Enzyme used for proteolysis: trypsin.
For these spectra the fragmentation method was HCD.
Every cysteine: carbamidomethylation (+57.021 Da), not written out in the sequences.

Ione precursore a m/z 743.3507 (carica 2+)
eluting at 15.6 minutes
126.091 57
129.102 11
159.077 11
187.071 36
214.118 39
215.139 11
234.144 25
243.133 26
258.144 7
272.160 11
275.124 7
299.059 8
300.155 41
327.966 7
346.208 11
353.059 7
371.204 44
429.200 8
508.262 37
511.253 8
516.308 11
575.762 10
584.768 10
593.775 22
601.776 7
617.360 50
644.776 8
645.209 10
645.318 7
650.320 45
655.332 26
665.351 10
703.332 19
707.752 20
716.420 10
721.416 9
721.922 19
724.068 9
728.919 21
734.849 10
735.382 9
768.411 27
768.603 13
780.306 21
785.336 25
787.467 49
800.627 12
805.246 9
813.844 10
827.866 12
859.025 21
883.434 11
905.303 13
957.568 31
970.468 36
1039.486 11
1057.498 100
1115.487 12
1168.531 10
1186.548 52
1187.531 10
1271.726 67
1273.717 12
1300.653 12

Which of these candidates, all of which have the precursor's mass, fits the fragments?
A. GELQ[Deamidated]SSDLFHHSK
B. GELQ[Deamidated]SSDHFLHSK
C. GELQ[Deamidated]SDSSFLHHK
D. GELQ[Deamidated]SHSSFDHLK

The peptide is GELQ[Deamidated]SSDLFHHSK (A). How many b and y ions does each candidate match? 15 for A, 13 for B, 10 for C and 8 for D.

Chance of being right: 0.99
Labelled peaks:
m/z 234.144: y2+
m/z 371.204: y3+
m/z 508.262: y4+
m/z 655.332: y5+
m/z 768.411: y6+
m/z 883.434: y7+
m/z 970.468: y8+
m/z 1057.498: y9+
m/z 1186.548: y10+
m/z 593.775: y10++
m/z 650.320: y11++
m/z 187.071: b2+
m/z 300.155: b3+
m/z 429.200: b4+
m/z 1115.487: b10+
m/z 129.102: y1-H2O+
m/z 1039.486: y9-H2O+
m/z 1168.531: y10-H2O+
m/z 584.768: y10-H2O++
m/z 159.077: a2+
m/z 272.160: a3+
m/z 734.849: precursor-NH3++
m/z 215.139: EL-CO internal
m/z 243.133: EL internal
m/z 275.124: HH internal